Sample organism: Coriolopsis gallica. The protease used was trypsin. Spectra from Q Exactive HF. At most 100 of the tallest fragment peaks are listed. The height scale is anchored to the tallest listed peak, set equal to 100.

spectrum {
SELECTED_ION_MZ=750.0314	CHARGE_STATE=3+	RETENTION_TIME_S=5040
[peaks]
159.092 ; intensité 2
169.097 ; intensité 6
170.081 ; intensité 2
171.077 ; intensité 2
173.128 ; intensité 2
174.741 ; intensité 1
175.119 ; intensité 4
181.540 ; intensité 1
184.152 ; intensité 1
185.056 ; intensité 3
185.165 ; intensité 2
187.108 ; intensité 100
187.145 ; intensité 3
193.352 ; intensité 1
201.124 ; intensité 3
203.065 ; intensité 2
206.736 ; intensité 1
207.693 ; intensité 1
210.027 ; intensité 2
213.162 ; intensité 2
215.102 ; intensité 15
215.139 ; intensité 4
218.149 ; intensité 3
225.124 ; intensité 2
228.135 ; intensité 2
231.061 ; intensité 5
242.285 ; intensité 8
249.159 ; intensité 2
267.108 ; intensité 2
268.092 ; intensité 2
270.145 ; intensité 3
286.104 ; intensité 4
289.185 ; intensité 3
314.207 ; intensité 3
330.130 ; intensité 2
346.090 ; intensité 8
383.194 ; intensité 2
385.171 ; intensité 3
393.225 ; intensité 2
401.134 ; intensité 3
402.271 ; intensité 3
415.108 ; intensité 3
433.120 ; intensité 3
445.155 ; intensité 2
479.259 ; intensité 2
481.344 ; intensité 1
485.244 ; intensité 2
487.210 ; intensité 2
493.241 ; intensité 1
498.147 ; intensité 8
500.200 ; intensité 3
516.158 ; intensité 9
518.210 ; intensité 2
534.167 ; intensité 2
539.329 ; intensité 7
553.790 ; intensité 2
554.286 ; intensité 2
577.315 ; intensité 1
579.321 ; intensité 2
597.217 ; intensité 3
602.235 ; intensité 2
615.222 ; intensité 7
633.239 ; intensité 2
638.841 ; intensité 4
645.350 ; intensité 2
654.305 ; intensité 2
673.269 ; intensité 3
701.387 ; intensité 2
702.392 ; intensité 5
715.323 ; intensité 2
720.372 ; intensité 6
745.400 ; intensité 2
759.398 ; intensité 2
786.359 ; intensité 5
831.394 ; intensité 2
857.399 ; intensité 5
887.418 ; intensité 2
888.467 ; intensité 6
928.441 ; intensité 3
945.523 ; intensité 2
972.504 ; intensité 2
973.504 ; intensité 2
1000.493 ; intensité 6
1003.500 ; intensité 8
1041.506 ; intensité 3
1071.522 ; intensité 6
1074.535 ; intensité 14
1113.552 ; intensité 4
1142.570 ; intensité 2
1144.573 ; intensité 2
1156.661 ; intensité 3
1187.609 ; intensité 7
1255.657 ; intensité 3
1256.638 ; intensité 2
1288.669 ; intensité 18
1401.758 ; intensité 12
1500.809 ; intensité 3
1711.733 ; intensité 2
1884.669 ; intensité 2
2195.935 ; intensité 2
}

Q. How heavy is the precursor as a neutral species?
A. The neutral mass is 2247.072 Da, from (m/z − 1.00728) × 3.

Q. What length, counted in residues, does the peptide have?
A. The peptide has 20 residues.

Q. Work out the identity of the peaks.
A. 218.149: y(2) +AK; 289.185: y(3) +A; 402.271: y(4) +L; 539.329: y(5) +H; 702.392: y(6) +Y; 888.467: y(7) +W; 1003.500: y(8) +D; 1074.535: y(9) +A; 1187.609: y(10) +L; 1288.669: y(11) +T; 1401.758: y(12) +I; 701.387: y(12)++; 1500.809: y(13) +V; 215.102: b(2) +DV; 330.130: b(3) +D; 445.155: b(4) +D; 201.124: y(2)-NH3; 493.241: y(8)-H2O++; 187.108: a(2); 185.056: DS-H2O internal; 185.165: VI-CO internal; 187.145: IT-CO internal; 203.065: DS internal; 213.162: VI internal; 215.139: IT internal; 231.061: DD internal; 314.207: TVI internal; 346.090: DDD internal; 393.225: HLAA internal; 433.120: DDDS internal; 485.244: YHLA internal; 487.210: WYH internal; 602.235: DWYH internal; 159.092: Imm-W

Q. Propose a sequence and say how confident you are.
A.
- DVDDDSTVITLADWYHLAAK (99%)

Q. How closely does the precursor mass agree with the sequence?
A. Expected m/z 750.0305; deviation +1.3 ppm.

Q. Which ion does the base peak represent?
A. m/z 187.108, ion a(2), the first 2 residues (DV), charge 1+, minus CO.

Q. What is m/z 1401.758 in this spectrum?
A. The peak at m/z 1401.758 is assigned to y(12), which represents the last 12 residues (ITLADWYHLAAK), charge 1+.